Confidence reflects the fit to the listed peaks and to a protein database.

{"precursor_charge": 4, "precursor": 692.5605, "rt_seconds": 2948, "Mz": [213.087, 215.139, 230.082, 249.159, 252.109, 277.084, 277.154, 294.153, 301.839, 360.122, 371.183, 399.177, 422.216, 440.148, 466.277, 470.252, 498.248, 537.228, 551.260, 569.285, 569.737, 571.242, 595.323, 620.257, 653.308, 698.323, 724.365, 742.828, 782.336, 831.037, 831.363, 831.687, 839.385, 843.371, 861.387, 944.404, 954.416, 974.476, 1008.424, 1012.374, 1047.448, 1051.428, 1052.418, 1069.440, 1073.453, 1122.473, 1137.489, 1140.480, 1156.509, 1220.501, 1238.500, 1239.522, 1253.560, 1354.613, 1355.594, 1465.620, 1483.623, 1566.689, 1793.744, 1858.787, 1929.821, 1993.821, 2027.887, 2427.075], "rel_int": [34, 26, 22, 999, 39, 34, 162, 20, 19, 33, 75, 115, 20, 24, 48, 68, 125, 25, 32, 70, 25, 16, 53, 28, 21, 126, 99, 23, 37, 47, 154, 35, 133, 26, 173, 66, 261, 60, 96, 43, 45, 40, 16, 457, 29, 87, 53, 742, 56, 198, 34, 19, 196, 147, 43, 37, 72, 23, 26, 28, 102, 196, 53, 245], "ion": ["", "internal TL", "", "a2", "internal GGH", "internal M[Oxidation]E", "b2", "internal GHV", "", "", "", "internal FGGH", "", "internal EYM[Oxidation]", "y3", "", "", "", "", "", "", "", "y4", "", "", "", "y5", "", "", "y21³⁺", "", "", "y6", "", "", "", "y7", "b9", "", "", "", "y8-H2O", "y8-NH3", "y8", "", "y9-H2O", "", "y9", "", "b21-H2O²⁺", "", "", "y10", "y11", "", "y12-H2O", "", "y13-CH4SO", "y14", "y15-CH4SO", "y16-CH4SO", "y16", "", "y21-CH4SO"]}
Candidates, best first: {"YIFGGHVAEYM[Oxidation]ETLADDDEERYK": "very strong, 99%"}
Error: +0.3 ppm
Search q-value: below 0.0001
Taxon: Sordaria macrospora
Observed mass: 2766.213 Da

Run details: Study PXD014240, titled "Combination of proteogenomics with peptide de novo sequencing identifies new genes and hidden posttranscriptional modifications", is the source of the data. The sample was prepared from Sordaria macrospora. Sample details: strain: R19027 (wild type); genotype: wild type; genome: PRJNA391581; material: mycelium; time: 7 days; medium: BMM liquid medium; method: trypsin digestion, pH 8. Protease: trypsin.